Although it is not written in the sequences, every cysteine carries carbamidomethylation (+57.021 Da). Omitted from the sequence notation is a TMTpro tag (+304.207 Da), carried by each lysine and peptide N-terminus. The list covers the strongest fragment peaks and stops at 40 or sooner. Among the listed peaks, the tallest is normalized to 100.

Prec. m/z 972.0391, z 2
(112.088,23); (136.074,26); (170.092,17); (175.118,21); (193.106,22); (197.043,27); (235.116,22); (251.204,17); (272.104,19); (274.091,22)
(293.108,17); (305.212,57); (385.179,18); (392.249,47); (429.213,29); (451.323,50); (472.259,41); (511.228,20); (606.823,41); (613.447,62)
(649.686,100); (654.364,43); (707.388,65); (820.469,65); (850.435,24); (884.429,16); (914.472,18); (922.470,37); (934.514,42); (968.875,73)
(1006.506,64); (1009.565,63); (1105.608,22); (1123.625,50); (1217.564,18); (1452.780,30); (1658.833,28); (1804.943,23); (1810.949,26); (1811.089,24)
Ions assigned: 392.25 b1, 451.32 y1, 707.39 b4, 820.47 b5, 934.51 b6, 1009.57 y6, 1105.61 y7-H2O, 1123.63 y7, 1452.78 y10
Assignment: SVSEINPTTQMK (99%)
Modifications: only the fixed ones
Mass error: -2.8 ppm
Explained intensity: 30%
Backbone bonds with an ion: 6 of 11
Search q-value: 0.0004
Protein match: Kininogen-1 (KNG1, P01042)
Protein positions: 621-632
Precursor neutral mass: 1942.064 Da

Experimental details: Organism(s): Homo sapiens. The sample: run type: fraction series; material: spinal cord tissue; extract: high-pH reversed-phase peptide fraction; fraction: 58. The digesting enzyme was trypsin. Recorded with HCD fragmentation (instrument: Orbitrap Astral).